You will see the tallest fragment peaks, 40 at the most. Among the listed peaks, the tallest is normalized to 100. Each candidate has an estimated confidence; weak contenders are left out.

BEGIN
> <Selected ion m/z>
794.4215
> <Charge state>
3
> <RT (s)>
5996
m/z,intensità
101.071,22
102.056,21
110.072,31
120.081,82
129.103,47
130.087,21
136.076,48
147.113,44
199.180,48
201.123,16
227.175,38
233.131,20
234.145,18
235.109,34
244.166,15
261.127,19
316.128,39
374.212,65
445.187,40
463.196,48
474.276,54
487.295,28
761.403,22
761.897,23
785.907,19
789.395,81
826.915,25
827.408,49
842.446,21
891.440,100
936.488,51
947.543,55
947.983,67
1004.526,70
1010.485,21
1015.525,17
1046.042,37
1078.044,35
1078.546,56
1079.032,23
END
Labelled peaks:
| m/z | ion |
|---|---|
| 147.113 | y(1) |
| 947.543 | y(7) |
| 474.276 | y(7)(2+) |
| 761.403 | y(12)(2+) |
| 826.915 | y(13)(2+) |
| 891.440 | y(14)(2+) |
| 947.983 | y(15)(2+) |
| 1004.526 | y(16)(2+) |
| 1078.044 | y(17)(2+) |
| 227.175 | b(2) |
| 374.212 | b(3) |
| 487.295 | b(4) |
| 129.103 | y(1)-18 |
| 130.087 | y(1)-17 |
| 1046.042 | y(17)-64(2+) |
| 842.446 | b(7)-18 |
| 199.180 | a(2) |
| 201.123 | int(SL) |
| 233.131 | int(LM[Oxidation]-28) |
| 261.127 | int(LM[Oxidation]) |
| 101.071 | imm. Q |
| 102.056 | imm. E |
| 136.076 | imm. Y |
| 1078.546 | y(17)(2+) M+1 |
Proposed peptide: LLM[Oxidation]LIEMSLQMDPEYRVRK - 90%
Monoisotopic mass: 2380.2317 Da
Cleavages seen: 8 of 18
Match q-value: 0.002
Protein match: Vesicle-fusing ATPase (Nsf, P46460)
Residues the ladder does not order: S8-D12, P13-R18

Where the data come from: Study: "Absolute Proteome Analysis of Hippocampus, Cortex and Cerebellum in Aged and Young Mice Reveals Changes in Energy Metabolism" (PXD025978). The biological source of the sample is Mus musculus. Conditions of this sample: strain: C57BL/10J; extract: SDS lysate, MED FASP LysC and trypsin digest. The peptides result from digestion with trypsin. Instrument = Q Exactive HF; fragmentation = HCD.